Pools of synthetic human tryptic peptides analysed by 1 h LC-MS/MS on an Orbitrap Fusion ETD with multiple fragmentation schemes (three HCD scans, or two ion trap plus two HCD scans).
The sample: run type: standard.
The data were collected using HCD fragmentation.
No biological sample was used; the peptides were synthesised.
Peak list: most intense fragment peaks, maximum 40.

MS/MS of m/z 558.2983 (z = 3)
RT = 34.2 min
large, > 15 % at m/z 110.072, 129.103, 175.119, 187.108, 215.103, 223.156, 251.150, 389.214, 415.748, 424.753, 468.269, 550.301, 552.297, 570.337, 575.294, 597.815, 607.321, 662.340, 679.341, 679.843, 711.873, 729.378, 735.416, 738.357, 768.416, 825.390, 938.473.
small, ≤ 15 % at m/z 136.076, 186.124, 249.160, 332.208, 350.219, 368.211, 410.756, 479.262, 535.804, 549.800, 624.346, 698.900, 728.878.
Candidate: HLVEAGKLSYWVDR (0.99)
Modified residues: none; Molecular formula: C77H117N21O21; Monoisotopic mass: 1671.8733 Da; Share of listed intensity explained: 82%; Bonds covered: 12 of 13; Measured neutral mass: 1671.873 Da; Stretches of unproven order: V12-D13
Peak assignments: [(175.119, "y1"), (389.214, "y3"), (575.294, "y4"), (738.357, "y5"), (825.390, "y6"), (938.473, "y7"), (597.815, "y10^2"), (662.340, "y11^2"), (711.873, "y12^2"), (768.416, "y13^2"), (251.150, "b2"), (350.219, "b3"), (479.262, "b4"), (550.301, "b5"), (607.321, "b6"), (735.416, "b7"), (368.211, "b7^2"), (424.753, "b8^2"), (468.269, "b9^2"), (549.800, "b10^2"), (332.208, "b3-18"), (415.748, "b8-18^2"), (223.156, "a2"), (552.297, "parent-18^3"), (186.124, "int(GK)"), (187.108, "int(VD-28)"), (215.103, "int(VD)"), (110.072, "imm H"), (136.076, "imm Y")]